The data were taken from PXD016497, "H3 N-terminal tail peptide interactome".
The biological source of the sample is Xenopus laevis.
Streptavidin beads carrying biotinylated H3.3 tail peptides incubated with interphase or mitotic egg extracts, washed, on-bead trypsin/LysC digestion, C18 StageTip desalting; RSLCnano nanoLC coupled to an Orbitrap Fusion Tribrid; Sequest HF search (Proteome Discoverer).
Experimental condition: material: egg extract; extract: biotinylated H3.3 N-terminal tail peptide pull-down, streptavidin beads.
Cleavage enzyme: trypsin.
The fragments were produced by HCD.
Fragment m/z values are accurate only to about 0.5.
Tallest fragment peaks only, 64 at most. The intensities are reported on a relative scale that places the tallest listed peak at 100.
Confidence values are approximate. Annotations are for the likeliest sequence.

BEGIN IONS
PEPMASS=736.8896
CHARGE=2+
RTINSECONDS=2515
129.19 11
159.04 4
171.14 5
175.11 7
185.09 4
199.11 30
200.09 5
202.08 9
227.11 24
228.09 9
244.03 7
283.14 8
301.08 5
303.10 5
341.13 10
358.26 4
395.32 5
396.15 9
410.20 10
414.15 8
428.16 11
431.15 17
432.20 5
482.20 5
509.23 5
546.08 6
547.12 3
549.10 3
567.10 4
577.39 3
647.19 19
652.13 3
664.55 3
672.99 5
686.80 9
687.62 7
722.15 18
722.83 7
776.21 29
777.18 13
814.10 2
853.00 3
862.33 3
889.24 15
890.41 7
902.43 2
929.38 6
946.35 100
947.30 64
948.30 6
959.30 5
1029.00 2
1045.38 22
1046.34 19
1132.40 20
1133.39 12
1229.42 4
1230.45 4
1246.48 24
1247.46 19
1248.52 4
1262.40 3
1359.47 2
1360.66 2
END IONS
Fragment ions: y1+ = 175.11, a2+ = 199.11, b2+ = 227.11, y2+ = 303.10, b3+ = 341.13, b4-H2O+ = 410.20, y3-NH3+ = 414.15, b4+ = 428.16, y3+ = 431.15, y3+ isotope = 432.20, b5-H2O+ = 509.23, y4+ = 546.08, b6-NH3+ = 567.10, y5+ = 647.19, y6+ = 776.21, y6+ isotope = 777.18, y7+ = 889.24, y7+ isotope = 890.41, y8-NH3+ = 929.38, y8+ = 946.35, y8+ isotope = 947.30, y9+ = 1045.38, y10+ = 1132.40, y10+ isotope = 1133.39, y11-NH3+ = 1229.42, y11+ = 1246.48, y11+ isotope = 1247.46, y12+ = 1359.47
Plausible peptides:
1) ILNSVGIETDQQR [99%]
PTMs: none
Elemental formula: C61H105N19O23
Calculated mass: 1471.7631 Da
Backbone bonds with an ion: 12 of 12
Protein match: Large ribosomal subunit protein P2 (rplp2.S, Q6GQC6)
Residues: 26-38
Organism: Xenopus laevis
Precursor neutral mass: 1471.765 Da
Residues the ladder does not order: none